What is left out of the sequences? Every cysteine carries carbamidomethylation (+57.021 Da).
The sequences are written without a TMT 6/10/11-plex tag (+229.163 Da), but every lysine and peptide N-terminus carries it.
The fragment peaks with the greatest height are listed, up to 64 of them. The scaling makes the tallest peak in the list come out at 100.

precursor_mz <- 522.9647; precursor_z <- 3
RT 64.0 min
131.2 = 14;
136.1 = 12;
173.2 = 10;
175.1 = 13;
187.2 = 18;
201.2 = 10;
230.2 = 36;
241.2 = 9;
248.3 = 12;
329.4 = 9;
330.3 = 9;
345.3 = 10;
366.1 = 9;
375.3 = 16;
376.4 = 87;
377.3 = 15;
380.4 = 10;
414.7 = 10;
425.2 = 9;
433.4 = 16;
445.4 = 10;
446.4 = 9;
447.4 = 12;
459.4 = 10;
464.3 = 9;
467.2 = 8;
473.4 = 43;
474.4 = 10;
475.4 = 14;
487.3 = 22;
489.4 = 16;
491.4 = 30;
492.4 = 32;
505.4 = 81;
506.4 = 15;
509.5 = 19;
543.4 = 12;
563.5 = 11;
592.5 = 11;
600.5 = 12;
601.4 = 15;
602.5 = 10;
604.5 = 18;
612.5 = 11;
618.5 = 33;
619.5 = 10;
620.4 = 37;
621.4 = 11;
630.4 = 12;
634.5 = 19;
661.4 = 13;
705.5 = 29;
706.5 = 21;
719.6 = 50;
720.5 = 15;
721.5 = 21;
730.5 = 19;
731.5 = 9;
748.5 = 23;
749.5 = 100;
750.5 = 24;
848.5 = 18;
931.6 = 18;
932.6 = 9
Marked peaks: 376.4 = y1 +K, 505.4 = y2 +E, 618.5 = y3 +L, 719.6 = y4 +T, 345.3 = b1 +D, 492.4 = b2 +F, 620.4 = b3 +Q, 749.5 = b4 +E, 375.3 = b4(2+), 848.5 = b5 +V, 600.5 = y3-H2O, 601.4 = y3-NH3, 464.3 = a2, 377.3 = y1 M+1, 506.4 = y2 M+1, 619.5 = y3 M+1, 621.4 = b3 M+1, 720.5 = y4 M+1, 750.5 = b4 M+1
Matches:
1. DFQEVTLEK - 99%
Molecular formula: C65[13C]8H117N13[15N]2O22; Calculated mass: 1565.8707 Da; Precursor mass error: +1.0 ppm; Precursor neutral mass: 1565.872 Da; Order taken from the database: none

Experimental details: The sample under study is from Homo sapiens. Digestion of the proteins employed trypsin. Fragmentation was carried out by HCD, with Orbitrap Fusion as the instrument. Low-resolution MS/MS; allow 0.5 m/z on fragment masses.